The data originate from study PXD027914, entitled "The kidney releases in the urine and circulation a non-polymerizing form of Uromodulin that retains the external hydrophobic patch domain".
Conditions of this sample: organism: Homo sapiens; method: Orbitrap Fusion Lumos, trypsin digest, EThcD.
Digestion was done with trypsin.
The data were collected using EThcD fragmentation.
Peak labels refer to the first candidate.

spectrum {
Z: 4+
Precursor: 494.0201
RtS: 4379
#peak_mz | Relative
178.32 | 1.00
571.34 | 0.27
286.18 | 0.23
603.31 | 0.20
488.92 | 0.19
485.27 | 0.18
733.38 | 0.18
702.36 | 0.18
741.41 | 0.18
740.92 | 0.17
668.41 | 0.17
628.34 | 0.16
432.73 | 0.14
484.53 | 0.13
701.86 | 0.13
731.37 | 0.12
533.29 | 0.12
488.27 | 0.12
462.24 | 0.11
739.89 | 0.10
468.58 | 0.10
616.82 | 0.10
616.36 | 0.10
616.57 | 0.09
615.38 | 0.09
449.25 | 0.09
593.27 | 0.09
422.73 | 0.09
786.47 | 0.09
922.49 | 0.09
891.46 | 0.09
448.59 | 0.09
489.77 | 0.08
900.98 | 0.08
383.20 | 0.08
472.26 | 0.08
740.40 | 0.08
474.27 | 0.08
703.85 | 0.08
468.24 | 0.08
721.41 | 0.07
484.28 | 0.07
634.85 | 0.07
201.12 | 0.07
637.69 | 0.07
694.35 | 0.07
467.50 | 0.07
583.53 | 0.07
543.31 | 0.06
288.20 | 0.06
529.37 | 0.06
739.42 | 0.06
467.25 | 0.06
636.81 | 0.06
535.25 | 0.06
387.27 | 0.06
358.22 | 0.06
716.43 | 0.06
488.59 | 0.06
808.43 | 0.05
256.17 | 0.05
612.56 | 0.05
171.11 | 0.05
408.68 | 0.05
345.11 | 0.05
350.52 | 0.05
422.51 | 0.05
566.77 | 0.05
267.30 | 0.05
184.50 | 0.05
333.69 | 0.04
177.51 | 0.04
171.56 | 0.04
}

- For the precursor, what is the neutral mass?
  Evaluating 4 × (m/z − 1.00728) gives 1972.051 Da.

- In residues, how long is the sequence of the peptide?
  Residues: 17.

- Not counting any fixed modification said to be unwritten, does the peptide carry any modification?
  Nope.

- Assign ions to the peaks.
  571.34,y5
286.18,y5^2+
668.41,z6
721.41,z13^2+
900.98,z16^2+ +MVE
701.86,b12^2+
468.24,b12^3+
533.29,c4
891.46,c7 +MLN
603.31,c10^2+ +KGE
808.43,c14^2+
922.49,c16^2+ +DL
449.25,y8-17^2+
636.81,b11-17^2+
489.77,parent-17^4+
468.58,b12^3+ isotope
702.36,b12^2+ isotope

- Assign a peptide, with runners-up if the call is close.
  RMVEMLNKGETLPVDLK, probability 95%

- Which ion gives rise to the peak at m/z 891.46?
  m/z 891.46 corresponds to c7, i.e. the first 7 residues (RMVEMLN), charge 1+.

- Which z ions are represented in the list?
  z6, z13 and z16.

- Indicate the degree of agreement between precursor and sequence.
  Computed m/z 494.0194, giving +1.4 ppm error.